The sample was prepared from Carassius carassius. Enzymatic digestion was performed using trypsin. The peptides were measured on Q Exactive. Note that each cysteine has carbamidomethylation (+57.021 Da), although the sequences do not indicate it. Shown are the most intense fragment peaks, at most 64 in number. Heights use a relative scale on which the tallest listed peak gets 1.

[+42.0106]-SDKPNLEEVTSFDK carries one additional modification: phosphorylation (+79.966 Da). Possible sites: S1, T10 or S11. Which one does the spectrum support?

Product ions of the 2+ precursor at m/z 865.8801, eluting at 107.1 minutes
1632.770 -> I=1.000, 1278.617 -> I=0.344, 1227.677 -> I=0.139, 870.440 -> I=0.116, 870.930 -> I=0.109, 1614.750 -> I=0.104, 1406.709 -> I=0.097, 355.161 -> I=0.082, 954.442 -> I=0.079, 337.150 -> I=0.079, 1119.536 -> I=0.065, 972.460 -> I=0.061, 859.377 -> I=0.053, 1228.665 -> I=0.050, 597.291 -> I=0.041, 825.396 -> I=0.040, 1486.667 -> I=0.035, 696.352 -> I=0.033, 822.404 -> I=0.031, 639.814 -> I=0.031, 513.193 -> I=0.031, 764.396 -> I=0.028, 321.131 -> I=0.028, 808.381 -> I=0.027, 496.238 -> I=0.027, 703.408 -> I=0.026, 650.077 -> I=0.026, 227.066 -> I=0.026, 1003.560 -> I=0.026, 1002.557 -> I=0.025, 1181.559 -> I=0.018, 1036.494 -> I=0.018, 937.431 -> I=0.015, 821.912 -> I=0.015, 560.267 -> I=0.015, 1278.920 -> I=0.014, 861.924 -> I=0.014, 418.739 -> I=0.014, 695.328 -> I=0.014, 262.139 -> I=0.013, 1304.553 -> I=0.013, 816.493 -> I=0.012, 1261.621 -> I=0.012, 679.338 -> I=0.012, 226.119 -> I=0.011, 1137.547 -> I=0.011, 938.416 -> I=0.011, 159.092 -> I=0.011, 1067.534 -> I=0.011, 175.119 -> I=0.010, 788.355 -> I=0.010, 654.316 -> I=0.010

S1 accounts for y8 at 954.442, y11 at 1278.617 and y12 at 1406.709, which T10 cannot do. The assignment to S1 agrees with y8 at 954.442, y11 at 1278.617 and y12 at 1406.709, while the assignment to S11 does not. Assigned site S1: [+42.0106]-S[+79.9663]DKPNLEEVTSFDK.

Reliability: 0.99
Annotation:
262.139	y2
496.238	y4
597.291	y5
696.352	y6
825.396	y7
954.442	y8
1067.534	y9
1181.559	y10
1278.617	y11
639.814	y11++
1406.709	y12
227.066	b2-H3PO4
355.161	b3-H3PO4
679.338	b6-H3PO4
808.381	b7-H3PO4
937.431	b8-H3PO4
1036.494	b9-H3PO4
1137.547	b10-H3PO4
1304.553	b11-H2O
1486.667	b13-H3PO4